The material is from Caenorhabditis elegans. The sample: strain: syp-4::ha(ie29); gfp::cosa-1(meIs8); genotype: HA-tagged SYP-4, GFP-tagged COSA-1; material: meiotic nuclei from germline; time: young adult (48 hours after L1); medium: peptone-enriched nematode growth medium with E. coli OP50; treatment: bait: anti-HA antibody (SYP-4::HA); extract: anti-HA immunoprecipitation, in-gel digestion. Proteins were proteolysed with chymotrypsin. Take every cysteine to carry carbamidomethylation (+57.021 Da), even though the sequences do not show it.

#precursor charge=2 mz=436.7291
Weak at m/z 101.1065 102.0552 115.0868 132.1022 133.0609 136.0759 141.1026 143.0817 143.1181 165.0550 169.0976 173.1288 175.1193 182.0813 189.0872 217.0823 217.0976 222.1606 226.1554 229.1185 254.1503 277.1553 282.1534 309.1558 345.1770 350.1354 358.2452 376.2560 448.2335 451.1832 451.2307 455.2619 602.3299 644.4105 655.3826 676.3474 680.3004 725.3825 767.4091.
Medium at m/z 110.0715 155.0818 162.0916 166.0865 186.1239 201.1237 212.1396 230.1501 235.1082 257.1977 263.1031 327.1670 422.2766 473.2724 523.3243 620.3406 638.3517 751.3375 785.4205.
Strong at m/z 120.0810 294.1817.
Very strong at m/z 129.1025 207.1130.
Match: SFDTKKF - high
Modifications: none | Chemical formula: C41H61N9O12 | Cleavages seen: 6 of 6 | Observed mass: 871.444 Da | Termini: one end was not made by the enzyme
Fragment matches: 166.0865 [y1]; 294.1817 [y2]; 422.2766 [y3]; 523.3243 [y4]; 638.3517 [y5]; 785.4205 [y6]; 235.1082 [b2]; 350.1354 [b3]; 451.1832 [b4]; 277.1553 [y2-NH3]; 620.3406 [y5-H2O]; 767.4091 [y6-H2O]; 217.0976 [b2-H2O]; 207.1130 [a2]; 189.0872 [internal DT-CO]; 212.1396 [internal TK-H2O]; 217.0823 [internal DT]; 230.1501 [internal TK]; 257.1977 [internal KK]; 263.1031 [internal FD]; 327.1670 [internal DTK-H2O]; 345.1770 [internal DTK]; 358.2452 [internal TKK]; 473.2724 [internal DTKK]; 101.1065 [immonium K]; 120.0810 [immonium F]